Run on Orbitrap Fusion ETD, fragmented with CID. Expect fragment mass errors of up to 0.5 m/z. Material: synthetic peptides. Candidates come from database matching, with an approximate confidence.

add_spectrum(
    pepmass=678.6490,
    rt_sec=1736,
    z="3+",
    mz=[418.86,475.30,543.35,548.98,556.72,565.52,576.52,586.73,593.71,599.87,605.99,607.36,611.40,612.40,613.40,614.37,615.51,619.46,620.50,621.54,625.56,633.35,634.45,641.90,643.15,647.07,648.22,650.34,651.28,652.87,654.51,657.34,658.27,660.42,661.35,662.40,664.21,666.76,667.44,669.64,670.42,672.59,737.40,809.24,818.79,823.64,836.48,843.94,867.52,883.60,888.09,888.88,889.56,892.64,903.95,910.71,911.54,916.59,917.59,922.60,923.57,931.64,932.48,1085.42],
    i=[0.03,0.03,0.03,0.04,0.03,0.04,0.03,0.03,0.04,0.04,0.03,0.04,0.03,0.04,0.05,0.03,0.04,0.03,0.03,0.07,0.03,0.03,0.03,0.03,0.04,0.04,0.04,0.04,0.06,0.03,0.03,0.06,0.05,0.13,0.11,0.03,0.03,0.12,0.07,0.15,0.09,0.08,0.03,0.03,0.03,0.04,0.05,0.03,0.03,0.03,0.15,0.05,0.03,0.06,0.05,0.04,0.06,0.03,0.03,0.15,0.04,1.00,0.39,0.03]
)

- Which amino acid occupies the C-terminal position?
  G, that is, glycine.

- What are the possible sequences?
  HILDGGSGVIM[+15.9949]EHPGEESPG
Confidence in the match: confident

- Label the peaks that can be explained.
  931.64 -> b18 2+ | 888.09 -> b17 2+ | 922.60 -> b18-H2O 2+ | 836.48 -> b9 | 737.40 -> b8 | 1085.42 -> y10 | 809.24 -> y8